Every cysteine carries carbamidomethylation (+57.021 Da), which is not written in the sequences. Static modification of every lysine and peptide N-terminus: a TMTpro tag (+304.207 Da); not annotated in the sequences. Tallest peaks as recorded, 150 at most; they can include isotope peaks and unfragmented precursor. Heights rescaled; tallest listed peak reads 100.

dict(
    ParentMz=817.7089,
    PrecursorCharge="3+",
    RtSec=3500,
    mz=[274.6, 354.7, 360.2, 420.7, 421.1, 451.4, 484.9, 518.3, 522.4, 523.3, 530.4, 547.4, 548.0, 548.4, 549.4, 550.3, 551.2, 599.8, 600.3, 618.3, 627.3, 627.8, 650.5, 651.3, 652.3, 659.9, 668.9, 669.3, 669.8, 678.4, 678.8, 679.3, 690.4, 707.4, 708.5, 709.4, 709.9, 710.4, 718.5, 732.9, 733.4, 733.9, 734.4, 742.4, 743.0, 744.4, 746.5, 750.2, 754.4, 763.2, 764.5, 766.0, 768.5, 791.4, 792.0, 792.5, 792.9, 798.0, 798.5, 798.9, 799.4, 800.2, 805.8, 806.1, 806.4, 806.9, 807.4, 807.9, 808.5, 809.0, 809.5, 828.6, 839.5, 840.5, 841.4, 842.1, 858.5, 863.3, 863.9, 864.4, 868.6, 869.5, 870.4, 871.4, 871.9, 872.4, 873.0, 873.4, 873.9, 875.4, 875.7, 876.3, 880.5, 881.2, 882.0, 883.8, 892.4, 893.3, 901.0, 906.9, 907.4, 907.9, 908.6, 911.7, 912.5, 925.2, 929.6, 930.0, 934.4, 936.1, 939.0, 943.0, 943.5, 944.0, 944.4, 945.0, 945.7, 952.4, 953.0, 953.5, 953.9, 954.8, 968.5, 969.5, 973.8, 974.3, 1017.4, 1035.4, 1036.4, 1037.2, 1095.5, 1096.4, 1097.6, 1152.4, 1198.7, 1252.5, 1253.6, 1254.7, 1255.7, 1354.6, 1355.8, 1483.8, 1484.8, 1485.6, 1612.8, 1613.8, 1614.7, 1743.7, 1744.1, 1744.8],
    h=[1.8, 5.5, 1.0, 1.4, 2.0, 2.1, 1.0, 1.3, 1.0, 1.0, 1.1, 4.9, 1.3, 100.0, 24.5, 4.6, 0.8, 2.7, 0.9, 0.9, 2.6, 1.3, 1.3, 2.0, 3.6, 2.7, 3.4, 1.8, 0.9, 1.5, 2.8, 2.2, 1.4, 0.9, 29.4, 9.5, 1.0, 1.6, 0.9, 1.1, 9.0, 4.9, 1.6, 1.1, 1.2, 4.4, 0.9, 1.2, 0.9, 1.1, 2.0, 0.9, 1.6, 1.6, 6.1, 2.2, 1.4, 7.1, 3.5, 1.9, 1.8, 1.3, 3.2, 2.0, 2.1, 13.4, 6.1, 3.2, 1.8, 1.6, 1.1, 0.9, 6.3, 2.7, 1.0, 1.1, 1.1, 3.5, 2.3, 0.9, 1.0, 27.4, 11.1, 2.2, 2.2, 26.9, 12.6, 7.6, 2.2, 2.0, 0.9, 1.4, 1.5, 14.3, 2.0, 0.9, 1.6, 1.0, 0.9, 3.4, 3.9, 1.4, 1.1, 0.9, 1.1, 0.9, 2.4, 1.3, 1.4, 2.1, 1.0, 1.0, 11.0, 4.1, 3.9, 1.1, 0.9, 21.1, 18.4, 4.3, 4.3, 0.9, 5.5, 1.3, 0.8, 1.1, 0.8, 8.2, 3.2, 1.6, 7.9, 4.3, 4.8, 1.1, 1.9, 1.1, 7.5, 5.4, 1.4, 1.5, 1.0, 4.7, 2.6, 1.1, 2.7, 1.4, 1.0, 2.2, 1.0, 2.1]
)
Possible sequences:
1) SMEGCPEGTTEEMCPK | very high, 99%
Modified residues: only the fixed ones
Formula: C87[13C]14H165N21[15N]4O36S4
Matched intensity: 54%
Measured neutral mass: 2450.105 Da
Peak assignments:
y1	451.4
y2	548.4
y3	708.5
y3 2+	354.7
y4	839.5
y5	968.5
y6	1097.6
y7 2+	599.8
y9 2+	678.8
y11 2+	792.0
y12 2+	871.9
b3	652.3
b5	869.5
b7	1095.5
b9	1253.6
b9 2+	627.3
b11	1483.8
b12	1612.8
b12 2+	806.9
b13	1743.7
b14 2+	952.4
b10-H2O 2+	668.9
b11-H2O 2+	733.4
b12-H2O 2+	798.0
b14-H2O 2+	943.5
y2 isotope	549.4
y4 isotope	840.5
b5 isotope	870.4
y5 isotope	969.5
b7 isotope	1096.4
b9 isotope	1254.7
b11 isotope	1484.8
b12 isotope	1613.8

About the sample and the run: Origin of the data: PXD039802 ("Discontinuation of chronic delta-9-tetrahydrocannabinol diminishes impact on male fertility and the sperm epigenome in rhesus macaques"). The sample is from Macaca mulatta. Conditions of this sample: run type: fraction series; material: seminal fluid; mixed conditions: pre-THC, moderate THC, heavy THC and post-discontinuation samples plus pooled reference. The enzyme used for digestion was trypsin. Run on Orbitrap Fusion. Fragment m/z values are accurate only to about 0.5.